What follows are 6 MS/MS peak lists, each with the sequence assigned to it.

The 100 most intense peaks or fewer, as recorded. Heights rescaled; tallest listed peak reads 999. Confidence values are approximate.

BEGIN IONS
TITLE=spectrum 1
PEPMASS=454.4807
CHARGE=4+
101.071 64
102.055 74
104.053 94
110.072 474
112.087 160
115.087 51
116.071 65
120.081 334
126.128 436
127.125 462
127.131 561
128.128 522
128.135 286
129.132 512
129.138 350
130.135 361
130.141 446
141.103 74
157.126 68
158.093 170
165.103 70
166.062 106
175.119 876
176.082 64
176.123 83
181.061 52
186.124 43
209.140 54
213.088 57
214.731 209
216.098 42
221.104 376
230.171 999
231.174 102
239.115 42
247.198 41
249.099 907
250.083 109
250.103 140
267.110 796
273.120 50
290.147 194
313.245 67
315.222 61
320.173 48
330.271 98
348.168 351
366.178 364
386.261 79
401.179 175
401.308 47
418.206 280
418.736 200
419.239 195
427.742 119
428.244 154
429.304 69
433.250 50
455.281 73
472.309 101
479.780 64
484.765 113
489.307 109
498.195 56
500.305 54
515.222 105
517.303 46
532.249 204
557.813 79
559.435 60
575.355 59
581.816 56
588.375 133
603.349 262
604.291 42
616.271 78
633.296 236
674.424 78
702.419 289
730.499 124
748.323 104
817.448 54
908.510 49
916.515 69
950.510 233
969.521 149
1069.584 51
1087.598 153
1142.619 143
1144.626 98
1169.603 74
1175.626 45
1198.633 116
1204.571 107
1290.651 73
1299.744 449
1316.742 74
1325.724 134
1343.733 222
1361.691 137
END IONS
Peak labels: 101.071 [imm. Q], 102.055 [a1], 104.053 [imm. M], 110.072 [imm. H], 112.087 [imm. R-NH3], 126.128 [tag reporter], 127.125 [tag reporter], 127.131 [tag reporter], 128.128 [tag reporter], 128.135 [tag reporter], 129.132 [tag reporter], 129.138 [tag reporter], 130.135 [tag reporter], 130.141 [tag reporter], 158.093 [y1-NH3], 175.119 [y1], 176.123 [y1 isotope], 216.098 [internal TN], 230.171 [tag ion], 231.174 [tag ion isotope], 239.115 [a2], 249.099 [b2-H2O], 250.103 [b2-H2O isotope], 267.110 [b2], 273.120 [y2-NH3], 290.147 [y2], 348.168 [b3-H2O], 366.178 [b3], 401.179 [y3-NH3], 418.206 [y3], 418.736 [b5-H2O++], 419.239 [b5-H2O++ isotope], 427.742 [b5++], 472.309 [internal K(+229.16)N], 484.765 [b6++], 489.307 [internal MK(+229.16)], 515.222 [y4-NH3], 532.249 [y4], 588.375 [internal VMK(+229.16)], 603.349 [internal MK(+229.16)N], 616.271 [y5-NH3], 633.296 [y5], 702.419 [internal VMK(+229.16)N], 748.323 [y6], 950.510 [b6-H2O]
Shortlist:
#1 EHVMK(+229.16)NVDTNQDR [99%]
Modified residues: a TMT 6/10/11-plex tag on K5; Chemical formula: C71[13C]4H124N23[15N]O26S; Protein: Nucleobindin-1 (NUCB1, Q02818); Observed mass: 1813.894 Da

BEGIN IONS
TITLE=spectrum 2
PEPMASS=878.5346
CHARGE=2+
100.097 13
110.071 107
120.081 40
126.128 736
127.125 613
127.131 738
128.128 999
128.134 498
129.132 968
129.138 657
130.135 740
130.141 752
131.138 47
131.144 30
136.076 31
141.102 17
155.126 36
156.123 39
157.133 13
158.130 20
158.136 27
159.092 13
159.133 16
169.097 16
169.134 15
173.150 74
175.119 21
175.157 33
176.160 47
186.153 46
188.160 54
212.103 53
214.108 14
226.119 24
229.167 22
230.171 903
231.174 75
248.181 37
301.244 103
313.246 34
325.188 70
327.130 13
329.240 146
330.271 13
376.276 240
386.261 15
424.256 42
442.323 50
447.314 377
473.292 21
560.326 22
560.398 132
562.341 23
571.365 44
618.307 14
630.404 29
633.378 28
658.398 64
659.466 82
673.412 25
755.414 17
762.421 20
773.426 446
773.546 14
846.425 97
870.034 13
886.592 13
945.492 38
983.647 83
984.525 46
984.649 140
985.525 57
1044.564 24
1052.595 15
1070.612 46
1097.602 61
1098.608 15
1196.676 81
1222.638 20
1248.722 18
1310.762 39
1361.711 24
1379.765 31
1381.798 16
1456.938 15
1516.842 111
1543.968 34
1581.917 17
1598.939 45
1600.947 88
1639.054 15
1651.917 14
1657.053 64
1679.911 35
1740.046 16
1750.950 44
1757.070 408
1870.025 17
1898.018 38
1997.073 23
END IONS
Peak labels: 126.128 [tag reporter], 127.125 [tag reporter], 127.131 [tag reporter], 128.128 [tag reporter], 128.134 [tag reporter], 129.132 [tag reporter], 129.138 [tag reporter], 130.135 [tag reporter], 130.141 [tag reporter], 131.138 [tag reporter], 131.144 [tag reporter], 230.171 [tag ion], 231.174 [tag ion isotope], 325.188 [internal PNI], 327.130 [internal DPN], 376.276 [y1], 424.256 [internal PNIV], 447.314 [y2], 560.398 [y3], 630.404 [a3], 658.398 [b3], 659.466 [y4], 755.414 [b4-H2O], 773.426 [b4], 886.592 [y6], 983.647 [y7], 984.525 [b6], 1097.602 [b7], 1098.608 [b7 isotope], 1196.676 [b8]
Shortlist:
#1 (+229.16)-LSK(+100.02)DPNIVIAK(+229.16) [90%]
Modified residues: a TMT 6/10/11-plex tag on the N-terminus, succinylation on K3 and a TMT 6/10/11-plex tag on K11; Chemical formula: C74[13C]8H140N16[15N]2O23; Protein: Protein disulfide-isomerase A3 (PDIA3, P30101); Observed mass: 1755.055 Da

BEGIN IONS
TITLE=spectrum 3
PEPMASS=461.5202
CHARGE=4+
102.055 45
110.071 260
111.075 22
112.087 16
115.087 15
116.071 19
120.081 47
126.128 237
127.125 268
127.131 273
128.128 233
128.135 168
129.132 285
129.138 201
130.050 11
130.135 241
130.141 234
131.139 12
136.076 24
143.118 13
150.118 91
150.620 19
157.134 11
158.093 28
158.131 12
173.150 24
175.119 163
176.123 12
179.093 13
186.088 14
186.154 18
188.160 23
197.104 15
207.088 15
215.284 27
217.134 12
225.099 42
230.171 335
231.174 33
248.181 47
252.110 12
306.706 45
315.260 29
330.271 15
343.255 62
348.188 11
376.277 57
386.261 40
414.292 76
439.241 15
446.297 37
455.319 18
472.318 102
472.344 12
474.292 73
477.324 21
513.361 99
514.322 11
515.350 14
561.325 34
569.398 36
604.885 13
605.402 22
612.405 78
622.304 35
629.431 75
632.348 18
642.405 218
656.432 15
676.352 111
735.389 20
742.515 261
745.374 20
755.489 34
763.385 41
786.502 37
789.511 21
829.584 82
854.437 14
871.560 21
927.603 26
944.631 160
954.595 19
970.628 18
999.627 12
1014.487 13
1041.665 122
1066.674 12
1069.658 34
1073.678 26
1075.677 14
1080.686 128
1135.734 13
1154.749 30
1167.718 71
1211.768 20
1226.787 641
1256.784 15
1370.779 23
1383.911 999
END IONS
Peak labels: 110.071 [imm. H], 111.075 [imm. H isotope], 112.087 [imm. R-NH3], 120.081 [imm. F], 126.128 [tag reporter], 127.125 [tag reporter], 127.131 [tag reporter], 128.128 [tag reporter], 128.135 [tag reporter], 129.132 [tag reporter], 129.138 [tag reporter], 130.135 [tag reporter], 130.141 [tag reporter], 131.139 [tag reporter], 158.093 [y1-NH3], 175.119 [y1], 176.123 [y1 isotope], 230.171 [tag ion], 231.174 [tag ion isotope], 446.297 [a2], 472.318 [y6++], 474.292 [b2], 561.325 [b3], 656.432 [internal NALK(+229.16)], 676.352 [b4], 735.389 [a5], 745.374 [b5-H2O], 763.385 [b5], 829.584 [y5], 1014.487 [b7], 1080.686 [y7], 1167.718 [y8]
Shortlist:
#1 (+229.16)-PFSN(+0.98)SHNALK(+229.16)LR [99%]
Modified residues: a TMT 6/10/11-plex tag on the N-terminus, deamidation on N4 and a TMT 6/10/11-plex tag on K10; Chemical formula: C77[13C]8H137N21[15N]2O22; Protein: Creatine kinase B-type (CKB, P12277); Observed mass: 1842.052 Da

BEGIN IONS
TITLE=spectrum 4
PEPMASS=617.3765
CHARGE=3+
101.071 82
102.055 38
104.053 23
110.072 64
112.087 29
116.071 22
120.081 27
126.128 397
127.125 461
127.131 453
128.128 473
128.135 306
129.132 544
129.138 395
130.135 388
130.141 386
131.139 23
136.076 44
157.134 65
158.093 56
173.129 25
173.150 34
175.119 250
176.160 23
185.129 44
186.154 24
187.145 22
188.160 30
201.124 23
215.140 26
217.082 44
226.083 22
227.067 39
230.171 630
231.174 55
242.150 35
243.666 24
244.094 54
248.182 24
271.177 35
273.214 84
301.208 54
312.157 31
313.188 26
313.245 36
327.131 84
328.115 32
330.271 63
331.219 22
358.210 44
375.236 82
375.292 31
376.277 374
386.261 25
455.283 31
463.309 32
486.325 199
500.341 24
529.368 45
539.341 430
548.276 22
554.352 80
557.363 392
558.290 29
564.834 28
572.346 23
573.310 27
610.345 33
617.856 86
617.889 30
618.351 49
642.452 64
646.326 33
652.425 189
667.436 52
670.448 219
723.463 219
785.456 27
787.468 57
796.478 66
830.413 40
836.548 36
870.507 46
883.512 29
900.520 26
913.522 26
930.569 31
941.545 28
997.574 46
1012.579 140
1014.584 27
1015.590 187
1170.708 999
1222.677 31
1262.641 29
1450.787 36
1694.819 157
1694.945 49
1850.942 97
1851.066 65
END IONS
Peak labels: 101.071 [imm. Q], 126.128 [tag reporter], 127.125 [tag reporter], 127.131 [tag reporter], 128.128 [tag reporter], 128.135 [tag reporter], 129.132 [tag reporter], 129.138 [tag reporter], 130.135 [tag reporter], 130.141 [tag reporter], 131.139 [tag reporter], 136.076 [imm. Y], 230.171 [tag ion], 231.174 [tag ion isotope], 243.666 [b2++], 313.188 [internal QAL], 330.271 [a1], 376.277 [y1], 486.325 [b2], 529.368 [a3], 539.341 [y2], 557.363 [b3], 642.452 [a4], 652.425 [y3], 670.448 [b4], 723.463 [y4], 836.548 [y5], 1014.584 [b7]
Shortlist:
#1 K(+229.16)QALQDTLALYK(+229.16) [98%]
Modified residues: a TMT 6/10/11-plex tag on K1 and a TMT 6/10/11-plex tag on K12; Chemical formula: C79[13C]8H146N18[15N]2O23; Protein: Spectrin beta chain, non-erythrocytic 1 (SPTBN1, Q01082); Observed mass: 1849.108 Da

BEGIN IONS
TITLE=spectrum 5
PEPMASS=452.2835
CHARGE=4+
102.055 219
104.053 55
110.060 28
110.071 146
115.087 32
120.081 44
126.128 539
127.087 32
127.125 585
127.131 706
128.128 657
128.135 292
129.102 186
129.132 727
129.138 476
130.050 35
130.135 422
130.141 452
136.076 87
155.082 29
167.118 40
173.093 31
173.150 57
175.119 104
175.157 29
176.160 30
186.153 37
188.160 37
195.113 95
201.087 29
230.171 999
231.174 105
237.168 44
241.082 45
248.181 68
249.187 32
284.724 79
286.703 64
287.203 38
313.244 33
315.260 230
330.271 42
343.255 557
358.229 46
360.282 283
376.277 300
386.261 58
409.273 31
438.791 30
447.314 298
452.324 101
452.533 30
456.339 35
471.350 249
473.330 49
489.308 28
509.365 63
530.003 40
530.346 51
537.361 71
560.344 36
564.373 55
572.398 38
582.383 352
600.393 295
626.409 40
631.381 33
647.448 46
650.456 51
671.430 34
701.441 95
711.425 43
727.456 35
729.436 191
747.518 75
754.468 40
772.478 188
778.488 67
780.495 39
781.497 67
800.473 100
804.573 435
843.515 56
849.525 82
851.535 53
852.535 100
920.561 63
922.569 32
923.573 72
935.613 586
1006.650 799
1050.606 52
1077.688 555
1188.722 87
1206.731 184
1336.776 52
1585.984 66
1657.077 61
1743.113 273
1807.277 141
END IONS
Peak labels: 102.055 [imm. E], 104.053 [imm. M], 126.128 [tag reporter], 127.125 [tag reporter], 127.131 [tag reporter], 128.128 [tag reporter], 128.135 [tag reporter], 129.132 [tag reporter], 129.138 [tag reporter], 130.135 [tag reporter], 130.141 [tag reporter], 173.093 [internal EA-CO], 201.087 [internal EA], 230.171 [tag ion], 231.174 [tag ion isotope], 376.277 [y1], 447.314 [y2], 471.350 [b2], 489.308 [internal MK(+229.16)], 560.344 [internal AMK(+229.16)], 572.398 [a3], 582.383 [b3-H2O], 600.393 [b3], 631.381 [internal AAMK(+229.16)], 701.441 [a4], 711.425 [b4-H2O], 729.436 [b4], 772.478 [a5], 800.473 [b5], 804.573 [y3], 935.613 [y4], 1006.650 [y5], 1077.688 [y6], 1188.722 [y7-H2O], 1206.731 [y7]
Shortlist:
#1 LK(+229.16)EEAAMK(+229.16)AK(+229.16) [99%]
Modified residues: a TMT 6/10/11-plex tag on K2, a TMT 6/10/11-plex tag on K8 and a TMT 6/10/11-plex tag on K10; Chemical formula: C72[13C]12H147N16[15N]3O21S; Protein: Protein FAM162A (FAM162A, Q96A26); Observed mass: 1805.105 Da

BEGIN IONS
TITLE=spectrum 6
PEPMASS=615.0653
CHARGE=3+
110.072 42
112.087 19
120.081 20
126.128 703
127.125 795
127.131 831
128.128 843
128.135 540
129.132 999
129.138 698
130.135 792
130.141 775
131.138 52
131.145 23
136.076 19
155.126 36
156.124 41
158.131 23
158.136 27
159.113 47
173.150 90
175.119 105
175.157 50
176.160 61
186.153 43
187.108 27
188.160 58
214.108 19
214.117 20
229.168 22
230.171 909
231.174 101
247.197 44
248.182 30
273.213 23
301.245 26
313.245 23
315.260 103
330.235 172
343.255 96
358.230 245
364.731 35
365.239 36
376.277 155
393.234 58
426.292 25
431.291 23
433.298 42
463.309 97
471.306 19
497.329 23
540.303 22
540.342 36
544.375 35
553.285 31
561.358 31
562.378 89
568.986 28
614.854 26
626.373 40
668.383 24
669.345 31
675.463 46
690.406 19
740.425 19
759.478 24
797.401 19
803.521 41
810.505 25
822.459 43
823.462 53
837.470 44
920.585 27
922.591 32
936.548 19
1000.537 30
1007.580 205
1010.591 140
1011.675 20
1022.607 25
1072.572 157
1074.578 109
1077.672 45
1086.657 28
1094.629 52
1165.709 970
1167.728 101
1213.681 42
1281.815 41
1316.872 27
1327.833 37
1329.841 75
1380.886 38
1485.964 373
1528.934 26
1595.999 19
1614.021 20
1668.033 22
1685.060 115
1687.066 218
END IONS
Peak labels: 126.128 [tag reporter], 127.125 [tag reporter], 127.131 [tag reporter], 128.128 [tag reporter], 128.135 [tag reporter], 129.132 [tag reporter], 129.138 [tag reporter], 130.135 [tag reporter], 130.141 [tag reporter], 131.138 [tag reporter], 131.145 [tag reporter], 230.171 [tag ion], 231.174 [tag ion isotope], 330.235 [a1], 358.230 [b1], 376.277 [y1], 463.309 [y2], 562.378 [y3], 675.463 [y4], 803.521 [y5], 922.591 [b5-H2O], 1167.728 [b7], 1316.872 [y8]
Shortlist:
#1 (+229.16)-QPAGK(+229.16)VQIVSK(+229.16) with an M+1 precursor [99%]
Modified residues: a TMT 6/10/11-plex tag on the N-terminus, a TMT 6/10/11-plex tag on K5 and a TMT 6/10/11-plex tag on K11; Chemical formula: C75[13C]12H151N18[15N]3O21; Protein: Microtubule-associated protein 4 (MAP4, P27816); Observed mass: 1842.174 Da (M+1 peak)

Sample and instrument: organism=Homo sapiens. The proteins underwent trypsin digestion. What were the spectra measured on? Q Exactive HF-X. Peaks come from MaxQuant's processed lists, in which most multiply charged fragments are given as 1+.